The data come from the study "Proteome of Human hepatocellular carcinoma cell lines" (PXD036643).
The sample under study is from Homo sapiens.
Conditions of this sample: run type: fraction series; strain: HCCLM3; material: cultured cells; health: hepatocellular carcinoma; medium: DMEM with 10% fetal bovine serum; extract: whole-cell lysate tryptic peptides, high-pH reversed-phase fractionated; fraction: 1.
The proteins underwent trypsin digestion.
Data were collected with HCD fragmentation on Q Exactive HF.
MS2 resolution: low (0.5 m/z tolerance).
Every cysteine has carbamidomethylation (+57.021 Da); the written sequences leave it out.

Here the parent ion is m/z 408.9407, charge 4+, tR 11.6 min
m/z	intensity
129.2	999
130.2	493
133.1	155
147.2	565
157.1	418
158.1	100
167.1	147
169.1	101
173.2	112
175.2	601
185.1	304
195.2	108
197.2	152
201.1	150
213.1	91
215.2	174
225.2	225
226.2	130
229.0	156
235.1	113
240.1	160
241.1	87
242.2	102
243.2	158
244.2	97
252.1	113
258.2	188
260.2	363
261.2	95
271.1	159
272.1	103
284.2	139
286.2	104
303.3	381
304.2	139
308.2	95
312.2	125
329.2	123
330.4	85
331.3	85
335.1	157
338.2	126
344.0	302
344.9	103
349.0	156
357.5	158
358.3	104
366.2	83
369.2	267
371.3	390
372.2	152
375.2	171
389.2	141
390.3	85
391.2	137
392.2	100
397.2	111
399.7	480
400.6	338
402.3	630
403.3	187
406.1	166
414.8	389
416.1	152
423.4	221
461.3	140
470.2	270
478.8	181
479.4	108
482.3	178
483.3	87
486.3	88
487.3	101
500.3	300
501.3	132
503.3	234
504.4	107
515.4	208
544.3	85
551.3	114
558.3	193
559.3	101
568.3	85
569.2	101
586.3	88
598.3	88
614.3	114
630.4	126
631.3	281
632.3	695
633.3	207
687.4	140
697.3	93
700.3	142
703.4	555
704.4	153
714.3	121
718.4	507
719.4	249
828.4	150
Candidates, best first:
1. KMETSHNQCQELK, almost certain, 98%
Modifications: only the fixed ones | Formula: C65H109N21O24S2 | Precursor mass error: -3.6 ppm | Matched intensity: 18% | Bonds covered: 4 of 12 | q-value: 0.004 | Order not fixed by the main ion series: K1-H6, C9-L12
Peak annotations: 129.2 -> y1-H2O | 147.2 -> y1 | 242.2 -> y2-H2O or b2-H2O | 243.2 -> b2-NH3 or y2-NH3 | 260.2 -> y2 or b2 | 371.3 -> b3-H2O or y3-H2O | 389.2 -> y3 or b3 | 414.8 -> b7++ | 478.8 -> b8++ | 687.4 -> y11++ or b11++ | 714.3 -> b6 | 828.4 -> b7